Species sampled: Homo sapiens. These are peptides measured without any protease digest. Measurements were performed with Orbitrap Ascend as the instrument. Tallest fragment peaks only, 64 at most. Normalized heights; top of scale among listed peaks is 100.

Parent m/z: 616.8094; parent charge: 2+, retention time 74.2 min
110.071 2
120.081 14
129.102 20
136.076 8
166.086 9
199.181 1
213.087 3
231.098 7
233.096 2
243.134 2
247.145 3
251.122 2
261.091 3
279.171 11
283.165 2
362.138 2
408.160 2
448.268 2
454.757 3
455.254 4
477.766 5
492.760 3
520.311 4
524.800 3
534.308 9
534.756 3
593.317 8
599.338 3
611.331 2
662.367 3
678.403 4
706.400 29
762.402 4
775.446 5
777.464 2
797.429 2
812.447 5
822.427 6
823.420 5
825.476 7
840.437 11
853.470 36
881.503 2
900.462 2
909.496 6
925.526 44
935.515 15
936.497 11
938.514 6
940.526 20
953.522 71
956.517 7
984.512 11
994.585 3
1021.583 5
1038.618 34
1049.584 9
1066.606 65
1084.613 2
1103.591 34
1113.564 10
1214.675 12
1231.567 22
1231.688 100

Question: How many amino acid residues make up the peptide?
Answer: Residues: 10.

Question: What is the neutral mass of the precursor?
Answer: (m/z − 1.00728) × 2 = 1231.604 Da.

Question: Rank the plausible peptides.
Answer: REHGLIFMET
Reliability: 99%

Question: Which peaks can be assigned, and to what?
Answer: b5 (593.317), b6 (706.400), b7 (853.470), b8 (984.512), b8²⁺ (492.760), b9 (1113.564), y2-H2O (231.098), y3-H2O (362.138), a6 (678.403), a7 (825.476), a8 (956.517), imm. H (110.071), imm. F (120.081)
Looks chimeric with: KYYRQTLLF/2 at m/z 616.35, with y1 (166.086), y2 (279.171), b4 (611.331), y6 (777.464), b6 (840.437), y7 (940.526), b7 (953.522), b8 (1066.606), y8 (1103.591)